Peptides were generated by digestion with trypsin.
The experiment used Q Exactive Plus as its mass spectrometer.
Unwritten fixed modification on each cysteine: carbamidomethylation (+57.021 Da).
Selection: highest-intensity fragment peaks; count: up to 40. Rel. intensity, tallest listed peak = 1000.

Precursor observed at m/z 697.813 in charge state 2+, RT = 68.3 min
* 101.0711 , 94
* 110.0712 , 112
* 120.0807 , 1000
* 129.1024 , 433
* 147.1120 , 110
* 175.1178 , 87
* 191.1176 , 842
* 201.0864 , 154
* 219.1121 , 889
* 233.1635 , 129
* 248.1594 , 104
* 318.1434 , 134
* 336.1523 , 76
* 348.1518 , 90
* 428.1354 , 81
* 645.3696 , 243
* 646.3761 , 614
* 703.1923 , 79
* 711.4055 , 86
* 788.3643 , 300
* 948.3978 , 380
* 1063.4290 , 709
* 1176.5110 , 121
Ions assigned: 110.0712 (imm. H); 120.0807 (imm. F); 129.1024 (y1-H2O); 147.1120 (y1); 191.1176 (a2); 219.1121 (b2); 248.1594 (y2); 428.1354 (internal CNH[Oxidation]); 788.3643 (y6); 948.3978 (y7); 1063.4290 (y8); 1176.5110 (y9)
Call: AFIDCCNH[Oxidation]ITK
Confidence in the match: 0.70
Also possible: another sequence or form 0.30
Measured neutral mass: 1393.611 Da